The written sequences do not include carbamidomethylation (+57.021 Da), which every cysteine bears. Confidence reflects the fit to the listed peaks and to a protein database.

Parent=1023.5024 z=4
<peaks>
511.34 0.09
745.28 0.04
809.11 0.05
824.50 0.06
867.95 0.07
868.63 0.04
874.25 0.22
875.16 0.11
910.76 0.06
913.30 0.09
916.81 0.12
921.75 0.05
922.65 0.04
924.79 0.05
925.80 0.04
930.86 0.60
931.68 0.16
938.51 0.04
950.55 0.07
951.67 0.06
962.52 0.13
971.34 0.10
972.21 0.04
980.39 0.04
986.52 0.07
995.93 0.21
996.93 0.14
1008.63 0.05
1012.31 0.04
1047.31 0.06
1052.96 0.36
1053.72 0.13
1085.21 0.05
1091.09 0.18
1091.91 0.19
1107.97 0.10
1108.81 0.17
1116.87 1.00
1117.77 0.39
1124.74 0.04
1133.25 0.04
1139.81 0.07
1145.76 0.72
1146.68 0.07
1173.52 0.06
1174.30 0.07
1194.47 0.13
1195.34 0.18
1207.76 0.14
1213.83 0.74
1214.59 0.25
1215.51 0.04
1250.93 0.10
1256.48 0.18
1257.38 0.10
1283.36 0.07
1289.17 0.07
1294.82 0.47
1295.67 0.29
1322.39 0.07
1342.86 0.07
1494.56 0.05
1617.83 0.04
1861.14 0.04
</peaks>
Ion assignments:
  950.55 y10
  1108.81 y12 +GT
  1342.86 y14 +PH
  809.11 y17 2+ +GGC
  916.81 y19 2+ +SQ
  1116.87 y23 2+
  913.30 y27 3+
  962.52 y28 3+ +F
  995.93 y29 3+ +T
  1052.96 y31 3+ +GL
  1091.09 y32 3+ +D
  1194.47 y34 3+ +FY
  1256.48 y36 3+ +EG
  511.34 b5
  824.50 b14 2+
  874.25 b15 2+ +V
  930.86 b16 2+ +I
  1174.30 b21 2+
  1107.97 y23-NH3 2+ or y23-H2O 2+
Proposed sequence: (+26.02)-LANEGFYDGLTFHRVIPGFVSQGGCPHGTGTGGPGYTIK, 0.30
Precursor neutral mass: 4089.980 Da

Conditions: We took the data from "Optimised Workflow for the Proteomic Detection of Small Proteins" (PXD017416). Derived from Bacillus subtilis subsp. subtilis str. 168. Recorded for this sample: strain: 168 trp+; material: cells (intracellular proteins); extract: Lys-C digest; method: LTQ Orbitrap Elite, CID. Fragmentation used: CID. Fragment masses are of low resolution, good to about 0.5 m/z.